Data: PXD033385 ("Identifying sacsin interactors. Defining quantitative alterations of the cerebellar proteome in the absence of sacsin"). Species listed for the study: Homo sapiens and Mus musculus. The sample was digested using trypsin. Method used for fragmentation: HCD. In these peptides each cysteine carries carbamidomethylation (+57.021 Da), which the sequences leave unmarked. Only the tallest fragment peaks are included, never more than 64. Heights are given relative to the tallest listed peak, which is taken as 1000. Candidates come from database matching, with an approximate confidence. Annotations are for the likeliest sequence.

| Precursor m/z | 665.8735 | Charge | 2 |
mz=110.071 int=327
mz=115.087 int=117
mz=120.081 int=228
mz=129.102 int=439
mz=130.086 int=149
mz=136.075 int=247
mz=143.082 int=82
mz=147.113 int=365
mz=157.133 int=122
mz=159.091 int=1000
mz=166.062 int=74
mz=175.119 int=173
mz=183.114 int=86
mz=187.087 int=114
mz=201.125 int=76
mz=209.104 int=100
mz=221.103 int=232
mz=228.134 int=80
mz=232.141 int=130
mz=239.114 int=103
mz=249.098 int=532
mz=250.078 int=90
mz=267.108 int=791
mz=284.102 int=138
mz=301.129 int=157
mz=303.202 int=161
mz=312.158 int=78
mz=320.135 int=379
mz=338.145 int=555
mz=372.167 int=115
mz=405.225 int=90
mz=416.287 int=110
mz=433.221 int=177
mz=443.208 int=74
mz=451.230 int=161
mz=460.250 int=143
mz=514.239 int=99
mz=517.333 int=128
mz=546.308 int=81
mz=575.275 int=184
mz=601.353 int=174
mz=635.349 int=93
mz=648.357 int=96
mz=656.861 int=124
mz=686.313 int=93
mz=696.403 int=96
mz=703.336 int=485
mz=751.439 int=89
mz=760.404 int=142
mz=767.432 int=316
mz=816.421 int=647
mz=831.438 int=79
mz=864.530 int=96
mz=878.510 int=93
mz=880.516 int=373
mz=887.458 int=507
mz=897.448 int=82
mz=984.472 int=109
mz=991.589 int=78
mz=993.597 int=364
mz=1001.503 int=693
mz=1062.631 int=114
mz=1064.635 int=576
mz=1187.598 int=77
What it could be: unknown
Measured neutral mass: 1329.732 Da